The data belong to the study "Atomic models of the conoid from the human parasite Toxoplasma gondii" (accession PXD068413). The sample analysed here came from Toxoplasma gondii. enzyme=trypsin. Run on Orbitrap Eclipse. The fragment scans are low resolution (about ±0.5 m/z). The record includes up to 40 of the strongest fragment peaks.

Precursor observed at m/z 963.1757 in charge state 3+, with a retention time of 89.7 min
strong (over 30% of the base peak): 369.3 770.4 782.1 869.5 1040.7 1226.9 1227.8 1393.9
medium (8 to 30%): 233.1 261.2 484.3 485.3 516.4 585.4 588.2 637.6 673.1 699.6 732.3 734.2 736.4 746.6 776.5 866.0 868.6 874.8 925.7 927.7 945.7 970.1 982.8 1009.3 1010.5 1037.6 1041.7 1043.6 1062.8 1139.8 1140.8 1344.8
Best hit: DGGQIQHPGAVNVAM(+15.99)AVSVDGGLLTPVLR
Posterior probability: 90%
Theoretical neutral mass: 2886.5022 Da
Error: +1.1 ppm
Share of listed intensity explained: 50%
Bonds covered: 13 of 28
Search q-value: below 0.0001
From protein: Dihydrolipoamide acetyltransferase component of pyruvate dehydrogenase complex (PDHE2, S8GMY7)
Location: 774-802
Organism: Toxoplasma gondii
Neutral mass: 2886.505 Da
Residues whose order the peaks leave open: D1-H7, P8-N12, G22-L24, P26-R29
Annotated peaks: 1040.7 (y10), 1226.9 (y12), 1227.8 (y12 isotope), 782.1 (b16^2+), 673.1 (b14^2+), 1043.6 (b11-NH3), 1041.7 (y10 isotope), 925.7 (y9), 1139.8 (y11), 484.3 (y4), 746.6 (b15^2+), 637.6 (b13^2+), 585.4 (y5), 868.6 (y8), 588.2 (b12^2+), 866.0 (b18-H2O^2+), 1344.8 (b14), 736.4 (b7), 1140.8 (y11 isotope)